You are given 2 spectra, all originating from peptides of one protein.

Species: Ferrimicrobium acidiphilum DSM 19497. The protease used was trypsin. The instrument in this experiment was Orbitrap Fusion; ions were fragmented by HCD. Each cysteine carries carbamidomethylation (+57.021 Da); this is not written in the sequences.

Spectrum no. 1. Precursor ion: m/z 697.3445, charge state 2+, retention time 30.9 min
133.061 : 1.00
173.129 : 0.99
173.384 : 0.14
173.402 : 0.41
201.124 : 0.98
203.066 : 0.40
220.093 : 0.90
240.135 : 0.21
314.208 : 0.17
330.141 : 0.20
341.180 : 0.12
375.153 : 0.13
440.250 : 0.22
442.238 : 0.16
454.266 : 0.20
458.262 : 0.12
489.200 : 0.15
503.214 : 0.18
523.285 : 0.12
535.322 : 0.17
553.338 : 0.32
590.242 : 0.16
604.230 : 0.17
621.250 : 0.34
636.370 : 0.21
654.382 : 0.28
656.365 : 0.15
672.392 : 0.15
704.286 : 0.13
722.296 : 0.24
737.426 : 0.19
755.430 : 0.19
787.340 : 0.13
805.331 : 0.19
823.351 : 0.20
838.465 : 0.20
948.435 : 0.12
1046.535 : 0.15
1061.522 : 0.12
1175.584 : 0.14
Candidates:
1) TVLGSLTTTGDQSN, probability 0.99
Labelled peaks:
y1	133.061
y2	220.093
y6	621.250
y7	722.296
y8	823.351
b2	201.124
b3	314.208
b5	458.262
b7	672.392
b11	1046.535
y2-NH3	203.066
y3-H2O	330.141
y7-H2O	704.286
y8-H2O	805.331
b5-H2O	440.250
b6-H2O	553.338
b7-H2O	654.382
b8-H2O	755.430
a2	173.129
internal-TTGD	375.153

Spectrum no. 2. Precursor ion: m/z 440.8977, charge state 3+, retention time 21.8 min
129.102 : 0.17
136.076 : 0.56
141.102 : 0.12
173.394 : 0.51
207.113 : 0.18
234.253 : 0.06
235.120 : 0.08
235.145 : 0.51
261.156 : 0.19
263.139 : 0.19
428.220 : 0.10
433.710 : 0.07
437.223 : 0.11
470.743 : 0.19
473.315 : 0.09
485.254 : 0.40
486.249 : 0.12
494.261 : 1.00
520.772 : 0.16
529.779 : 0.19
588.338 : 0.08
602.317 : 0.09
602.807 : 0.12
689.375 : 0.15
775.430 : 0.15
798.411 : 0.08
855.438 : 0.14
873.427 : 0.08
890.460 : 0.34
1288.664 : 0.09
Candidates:
1) VYAPNSTDVINK, probability 0.99
Labelled peaks:
y2	261.156
y4	473.315
y5	588.338
y8	890.460
y9^2+	494.261
y10^2+	529.779
b2	263.139
y1-H2O	129.102
y8-NH3	873.427
y8-NH3^2+	437.223
y9-H2O^2+	485.254
y10-H2O^2+	520.772
a2	235.145
imm Y	136.076

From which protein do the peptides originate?
Uncharacterized protein (FEAC_09450, A0A0D8FVC6).

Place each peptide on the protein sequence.
TVLGSLTTTGDQSN (136-149), VYAPNSTDVINK (162-173).

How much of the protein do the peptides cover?
Coverage 3% (26/888 residues).